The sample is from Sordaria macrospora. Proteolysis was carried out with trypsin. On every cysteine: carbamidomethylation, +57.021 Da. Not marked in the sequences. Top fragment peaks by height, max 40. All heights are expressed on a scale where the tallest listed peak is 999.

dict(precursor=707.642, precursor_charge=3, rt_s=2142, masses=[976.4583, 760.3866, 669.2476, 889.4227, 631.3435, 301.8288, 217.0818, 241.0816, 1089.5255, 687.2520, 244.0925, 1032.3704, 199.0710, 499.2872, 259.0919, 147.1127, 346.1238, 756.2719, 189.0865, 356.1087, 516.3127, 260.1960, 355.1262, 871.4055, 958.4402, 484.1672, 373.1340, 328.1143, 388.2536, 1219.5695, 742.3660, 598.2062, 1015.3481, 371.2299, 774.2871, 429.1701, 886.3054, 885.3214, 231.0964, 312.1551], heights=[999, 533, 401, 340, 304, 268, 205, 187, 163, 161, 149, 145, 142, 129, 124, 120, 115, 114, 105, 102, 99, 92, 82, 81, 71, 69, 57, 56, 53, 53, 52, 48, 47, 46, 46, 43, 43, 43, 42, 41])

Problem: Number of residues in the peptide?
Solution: 18 residues long.

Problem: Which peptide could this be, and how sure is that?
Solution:
  EEDQNASEELSEEDQQLK	99%

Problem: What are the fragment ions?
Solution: y1 = 147.11 | int. SE-CO = 189.09 | int. SE-H2O = 199.07 | int. SE = 217.08 | a2 = 231.10 | b2-H2O = 241.08 | int. DQ = 244.09 | b2 = 259.09 | y2 = 260.20 | a3 = 346.12 | int. EDQ-H2O = 355.13 | b3-H2O = 356.11 | y3-NH3 = 371.23 | int. EDQ = 373.13 | y3 = 388.25 | int. DQNA = 429.17 | b4-H2O = 484.17 | y4-NH3 = 499.29 | y4 = 516.31 | b5-H2O = 598.21 | y5 = 631.34 | b6-H2O = 669.25 | b6 = 687.25 | y6-H2O = 742.37 | b7-H2O = 756.27 | y6 = 760.39 | b7 = 774.29 | y7-H2O = 871.41 | b8-H2O = 885.32 | b8-NH3 = 886.31 | y7 = 889.42 | y8-H2O = 958.44 | y8 = 976.46 | b9-NH3 = 1015.35 | b9 = 1032.37

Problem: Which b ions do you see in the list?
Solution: b2, b6, b7 and b9.

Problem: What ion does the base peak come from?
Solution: mz=976.4583; ion=y8; description=the last 8 residues (SEEDQQLK), charge 1+

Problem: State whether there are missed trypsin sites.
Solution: Zero missed sites.

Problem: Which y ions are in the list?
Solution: y1, y2, y3, y4, y5, y6, y7 and y8.